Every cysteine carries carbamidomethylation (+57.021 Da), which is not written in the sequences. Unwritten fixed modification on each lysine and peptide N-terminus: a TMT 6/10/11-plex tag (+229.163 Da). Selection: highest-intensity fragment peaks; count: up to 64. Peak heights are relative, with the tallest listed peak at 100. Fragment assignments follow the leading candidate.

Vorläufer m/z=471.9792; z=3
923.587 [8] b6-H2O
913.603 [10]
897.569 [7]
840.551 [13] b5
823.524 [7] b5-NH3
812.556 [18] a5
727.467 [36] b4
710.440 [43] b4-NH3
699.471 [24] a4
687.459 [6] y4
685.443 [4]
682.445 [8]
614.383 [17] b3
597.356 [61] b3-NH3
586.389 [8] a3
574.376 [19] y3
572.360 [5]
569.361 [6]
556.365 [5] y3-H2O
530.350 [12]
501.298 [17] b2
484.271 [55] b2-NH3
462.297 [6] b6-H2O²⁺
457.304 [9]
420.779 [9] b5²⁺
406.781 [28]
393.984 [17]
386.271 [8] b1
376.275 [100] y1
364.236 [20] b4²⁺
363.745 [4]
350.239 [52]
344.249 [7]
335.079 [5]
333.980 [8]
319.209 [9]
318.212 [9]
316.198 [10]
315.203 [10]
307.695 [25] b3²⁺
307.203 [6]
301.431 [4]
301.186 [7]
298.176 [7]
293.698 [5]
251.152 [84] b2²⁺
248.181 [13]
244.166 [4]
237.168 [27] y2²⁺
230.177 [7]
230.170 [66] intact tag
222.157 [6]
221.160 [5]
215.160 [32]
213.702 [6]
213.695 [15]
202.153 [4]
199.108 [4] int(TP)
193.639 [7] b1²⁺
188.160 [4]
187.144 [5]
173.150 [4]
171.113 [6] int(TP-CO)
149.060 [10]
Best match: RDLILTPK [weak, 50%]; RDLLLTPK [weak, 50%]
These differ only by I and L, which have the same mass.

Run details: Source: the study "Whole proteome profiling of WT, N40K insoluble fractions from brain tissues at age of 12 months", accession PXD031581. Biological source: Mus musculus. Proteolysis: trypsin. The instrument was Q Exactive HF, and the fragmentation method was HCD.